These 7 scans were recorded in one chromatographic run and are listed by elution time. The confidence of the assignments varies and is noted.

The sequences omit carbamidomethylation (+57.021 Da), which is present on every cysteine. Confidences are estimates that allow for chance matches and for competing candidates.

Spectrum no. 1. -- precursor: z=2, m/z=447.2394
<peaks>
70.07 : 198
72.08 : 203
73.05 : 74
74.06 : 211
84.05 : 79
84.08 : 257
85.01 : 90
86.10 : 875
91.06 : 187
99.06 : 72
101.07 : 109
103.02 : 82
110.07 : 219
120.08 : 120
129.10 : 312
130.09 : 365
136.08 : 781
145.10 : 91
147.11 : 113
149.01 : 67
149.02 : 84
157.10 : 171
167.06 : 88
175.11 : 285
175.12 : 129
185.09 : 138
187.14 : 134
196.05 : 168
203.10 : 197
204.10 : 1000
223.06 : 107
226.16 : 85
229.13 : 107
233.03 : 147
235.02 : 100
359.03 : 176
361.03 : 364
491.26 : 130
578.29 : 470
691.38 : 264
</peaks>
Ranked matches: {"TTISSQTR": "probable"}
Labelled peaks:
<peaks>
70.07 : 198 none
72.08 : 203 none
73.05 : 74 none
74.06 : 211 a1
84.05 : 79 imm Q-NH3
84.08 : 257 none
85.01 : 90 none
86.10 : 875 imm L/I
91.06 : 187 none
99.06 : 72 none
101.07 : 109 imm Q
103.02 : 82 none
110.07 : 219 none
120.08 : 120 none
129.10 : 312 none
130.09 : 365 none
136.08 : 781 none
145.10 : 91 none
147.11 : 113 none
149.01 : 67 none
149.02 : 84 none
157.10 : 171 none
167.06 : 88 none
175.11 : 285 a2
175.12 : 129 y1
185.09 : 138 b2-H2O
187.14 : 134 none
196.05 : 168 none
203.10 : 197 b2
204.10 : 1000 none
223.06 : 107 none
226.16 : 85 none
229.13 : 107 none
233.03 : 147 none
235.02 : 100 none
359.03 : 176 none
361.03 : 364 none
491.26 : 130 y4
578.29 : 470 y5
691.38 : 264 y6
</peaks>

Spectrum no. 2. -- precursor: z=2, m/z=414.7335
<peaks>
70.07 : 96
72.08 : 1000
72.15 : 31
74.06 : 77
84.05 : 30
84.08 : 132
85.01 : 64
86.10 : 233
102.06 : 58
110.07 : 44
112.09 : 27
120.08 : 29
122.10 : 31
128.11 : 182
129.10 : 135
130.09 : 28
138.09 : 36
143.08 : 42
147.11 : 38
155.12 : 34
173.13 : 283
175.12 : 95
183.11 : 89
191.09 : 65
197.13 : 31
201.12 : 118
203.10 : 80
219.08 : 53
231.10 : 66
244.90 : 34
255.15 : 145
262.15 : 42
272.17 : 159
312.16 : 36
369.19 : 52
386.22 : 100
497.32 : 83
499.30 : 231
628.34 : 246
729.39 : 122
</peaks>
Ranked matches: {"VTEINPR": "confident"}
Labelled peaks:
<peaks>
70.07 : 96 imm P
72.08 : 1000 imm V
72.15 : 31 none
74.06 : 77 imm T
84.05 : 30 imm E-H2O
84.08 : 132 none
85.01 : 64 none
86.10 : 233 imm L/I
102.06 : 58 imm E
110.07 : 44 none
112.09 : 27 imm R-NH3
120.08 : 29 none
122.10 : 31 none
128.11 : 182 none
129.10 : 135 none
130.09 : 28 none
138.09 : 36 none
143.08 : 42 none
147.11 : 38 none
155.12 : 34 none
173.13 : 283 a2
175.12 : 95 y1
183.11 : 89 b2-H2O
191.09 : 65 none
197.13 : 31 none
201.12 : 118 b2
203.10 : 80 int(TE-CO)
219.08 : 53 none
231.10 : 66 int(TE)
244.90 : 34 none
255.15 : 145 y2-NH3
262.15 : 42 none
272.17 : 159 y2
312.16 : 36 b3-H2O
369.19 : 52 y3-NH3
386.22 : 100 y3
497.32 : 83 none
499.30 : 231 y4
628.34 : 246 y5
729.39 : 122 y6
</peaks>

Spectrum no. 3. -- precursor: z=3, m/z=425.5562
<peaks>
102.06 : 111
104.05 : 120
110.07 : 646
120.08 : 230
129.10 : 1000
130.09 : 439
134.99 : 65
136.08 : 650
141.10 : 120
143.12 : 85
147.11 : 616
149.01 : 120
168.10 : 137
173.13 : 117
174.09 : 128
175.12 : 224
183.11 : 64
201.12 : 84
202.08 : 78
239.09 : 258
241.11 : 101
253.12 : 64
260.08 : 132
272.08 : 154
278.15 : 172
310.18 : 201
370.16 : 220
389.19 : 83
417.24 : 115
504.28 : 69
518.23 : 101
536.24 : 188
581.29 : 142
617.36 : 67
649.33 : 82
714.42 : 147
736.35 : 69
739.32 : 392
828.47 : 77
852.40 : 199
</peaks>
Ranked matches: {"LGGRHESDIYK": "probable"}
Labelled peaks:
<peaks>
102.06 : 111 imm E
104.05 : 120 none
110.07 : 646 imm H
120.08 : 230 none
129.10 : 1000 y1-H2O
130.09 : 439 y1-NH3
134.99 : 65 none
136.08 : 650 imm Y
141.10 : 120 none
143.12 : 85 a2
147.11 : 616 y1
149.01 : 120 none
168.10 : 137 none
173.13 : 117 none
174.09 : 128 none
175.12 : 224 none
183.11 : 64 none
201.12 : 84 none
202.08 : 78 none
239.09 : 258 none
241.11 : 101 none
253.12 : 64 none
260.08 : 132 none
272.08 : 154 none
278.15 : 172 none
310.18 : 201 y2
370.16 : 220 none
389.19 : 83 none
417.24 : 115 none
504.28 : 69 none
518.23 : 101 none
536.24 : 188 none
581.29 : 142 y10++
617.36 : 67 none
649.33 : 82 none
714.42 : 147 none
736.35 : 69 y6-H2O
739.32 : 392 none
828.47 : 77 none
852.40 : 199 b8
</peaks>

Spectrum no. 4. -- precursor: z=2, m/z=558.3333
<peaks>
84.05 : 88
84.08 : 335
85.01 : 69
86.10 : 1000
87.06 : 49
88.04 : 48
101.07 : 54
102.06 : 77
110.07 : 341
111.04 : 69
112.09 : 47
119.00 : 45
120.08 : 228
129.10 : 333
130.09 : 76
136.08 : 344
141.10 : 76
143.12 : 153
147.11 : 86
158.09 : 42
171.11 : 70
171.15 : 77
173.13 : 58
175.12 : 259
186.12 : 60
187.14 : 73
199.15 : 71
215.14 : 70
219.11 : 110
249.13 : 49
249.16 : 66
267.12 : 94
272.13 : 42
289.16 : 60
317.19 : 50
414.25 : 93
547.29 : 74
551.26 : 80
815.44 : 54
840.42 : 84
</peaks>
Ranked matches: {"GLITTGELRR": "possible"}
Labelled peaks:
<peaks>
84.05 : 88 imm E-H2O
84.08 : 335 none
85.01 : 69 none
86.10 : 1000 imm L/I
87.06 : 49 none
88.04 : 48 none
101.07 : 54 none
102.06 : 77 imm E
110.07 : 341 none
111.04 : 69 none
112.09 : 47 imm R-NH3
119.00 : 45 none
120.08 : 228 none
129.10 : 333 none
130.09 : 76 none
136.08 : 344 none
141.10 : 76 none
143.12 : 153 a2
147.11 : 86 none
158.09 : 42 y1-NH3
171.11 : 70 b2
171.15 : 77 none
173.13 : 58 none
175.12 : 259 y1
186.12 : 60 none
187.14 : 73 none
199.15 : 71 none
215.14 : 70 none
219.11 : 110 none
249.13 : 49 none
249.16 : 66 none
267.12 : 94 none
272.13 : 42 none
289.16 : 60 none
317.19 : 50 none
414.25 : 93 none
547.29 : 74 none
551.26 : 80 none
815.44 : 54 y7-NH3
840.42 : 84 none
</peaks>

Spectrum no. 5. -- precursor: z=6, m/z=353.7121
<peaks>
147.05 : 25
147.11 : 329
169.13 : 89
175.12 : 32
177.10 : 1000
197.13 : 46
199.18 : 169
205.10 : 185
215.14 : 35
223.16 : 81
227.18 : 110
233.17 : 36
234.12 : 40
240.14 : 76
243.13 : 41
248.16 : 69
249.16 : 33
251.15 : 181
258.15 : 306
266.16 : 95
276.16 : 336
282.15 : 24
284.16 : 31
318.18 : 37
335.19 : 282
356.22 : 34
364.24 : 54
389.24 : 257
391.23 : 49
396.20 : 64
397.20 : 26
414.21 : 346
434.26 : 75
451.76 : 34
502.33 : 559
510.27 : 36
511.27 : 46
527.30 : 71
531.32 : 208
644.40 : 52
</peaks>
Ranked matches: unidentified
Seems to contain ions of: YLHIPVSTK (3+, m/z 353.21): y1 (147.11), y2 (248.16), y3 (335.19), b3 (414.21), y4 (434.26), b4 (527.30), y5 (531.32), y6 (644.40)

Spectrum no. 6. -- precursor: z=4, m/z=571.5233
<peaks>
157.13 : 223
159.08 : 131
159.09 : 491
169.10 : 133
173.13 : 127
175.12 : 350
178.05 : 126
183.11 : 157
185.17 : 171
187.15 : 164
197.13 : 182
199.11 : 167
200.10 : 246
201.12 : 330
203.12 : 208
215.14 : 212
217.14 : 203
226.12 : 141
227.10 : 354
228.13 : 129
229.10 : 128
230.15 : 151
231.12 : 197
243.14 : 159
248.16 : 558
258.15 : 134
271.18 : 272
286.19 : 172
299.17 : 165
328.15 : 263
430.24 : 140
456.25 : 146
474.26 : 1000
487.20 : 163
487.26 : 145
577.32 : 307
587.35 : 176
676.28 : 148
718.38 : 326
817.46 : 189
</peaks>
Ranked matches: unassigned

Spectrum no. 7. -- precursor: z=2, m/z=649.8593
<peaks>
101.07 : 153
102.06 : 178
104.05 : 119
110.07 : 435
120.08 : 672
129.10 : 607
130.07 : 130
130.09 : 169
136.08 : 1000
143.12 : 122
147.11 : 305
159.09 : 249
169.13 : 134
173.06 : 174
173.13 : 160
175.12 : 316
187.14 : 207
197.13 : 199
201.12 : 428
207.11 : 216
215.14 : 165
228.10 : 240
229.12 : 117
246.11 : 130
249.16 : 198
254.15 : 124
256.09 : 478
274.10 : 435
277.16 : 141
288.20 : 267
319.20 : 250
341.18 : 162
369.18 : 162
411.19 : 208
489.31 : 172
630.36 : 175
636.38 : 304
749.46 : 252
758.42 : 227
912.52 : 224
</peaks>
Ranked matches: {"QIADIQLNDLR": "likely"}
Labelled peaks:
<peaks>
101.07 : 153 a1
102.06 : 178 none
104.05 : 119 none
110.07 : 435 none
120.08 : 672 none
129.10 : 607 none
130.07 : 130 none
130.09 : 169 none
136.08 : 1000 none
143.12 : 122 none
147.11 : 305 none
159.09 : 249 none
169.13 : 134 none
173.06 : 174 none
173.13 : 160 none
175.12 : 316 y1
187.14 : 207 none
197.13 : 199 none
201.12 : 428 none
207.11 : 216 none
215.14 : 165 none
228.10 : 240 none
229.12 : 117 none
246.11 : 130 none
249.16 : 198 none
254.15 : 124 none
256.09 : 478 none
274.10 : 435 none
277.16 : 141 none
288.20 : 267 y2
319.20 : 250 none
341.18 : 162 none
369.18 : 162 none
411.19 : 208 b4-NH3
489.31 : 172 none
630.36 : 175 y5
636.38 : 304 none
749.46 : 252 none
758.42 : 227 y6
912.52 : 224 none
</peaks>

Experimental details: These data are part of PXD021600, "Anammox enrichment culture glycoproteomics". The study's record names Candidatus Kuenenia stuttgartensis and Candidatus Brocadia sapporoensis. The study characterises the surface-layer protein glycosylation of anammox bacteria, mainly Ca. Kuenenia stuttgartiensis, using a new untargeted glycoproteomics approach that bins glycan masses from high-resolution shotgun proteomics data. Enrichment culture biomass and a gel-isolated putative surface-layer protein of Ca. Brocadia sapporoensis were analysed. Experimental condition: material: enrichment culture biomass. Protease used: trypsin. Data were collected with HCD fragmentation on Q Exactive.